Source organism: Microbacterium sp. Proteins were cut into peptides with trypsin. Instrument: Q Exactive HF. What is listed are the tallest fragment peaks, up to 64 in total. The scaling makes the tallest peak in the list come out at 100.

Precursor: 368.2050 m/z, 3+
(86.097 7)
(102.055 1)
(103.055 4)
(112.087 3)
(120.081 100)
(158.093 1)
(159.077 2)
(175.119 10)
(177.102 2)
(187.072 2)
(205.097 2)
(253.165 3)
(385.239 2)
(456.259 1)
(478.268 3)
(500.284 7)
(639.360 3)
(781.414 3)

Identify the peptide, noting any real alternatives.
1. FGEIRPVER (prob. 99%)

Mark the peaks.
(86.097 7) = imm L/I
(102.055 1) = imm E
(103.055 4) = ?
(112.087 3) = imm R-NH3
(120.081 100) = imm F
(158.093 1) = y1-NH3
(159.077 2) = int. GE-CO
(175.119 10) = y1
(177.102 2) = a2
(187.072 2) = int. GE
(205.097 2) = b2
(253.165 3) = ?
(385.239 2) = y6^2+
(456.259 1) = int. GEIR
(478.268 3) = y8^2+
(500.284 7) = y4
(639.360 3) = y5-NH3
(781.414 3) = ?

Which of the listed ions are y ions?
y1, y4, y6 and y8.

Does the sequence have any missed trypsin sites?
The peptide contains none.

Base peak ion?
Peak m/z 120.081 -> imm F: the immonium ion of phenylalanine.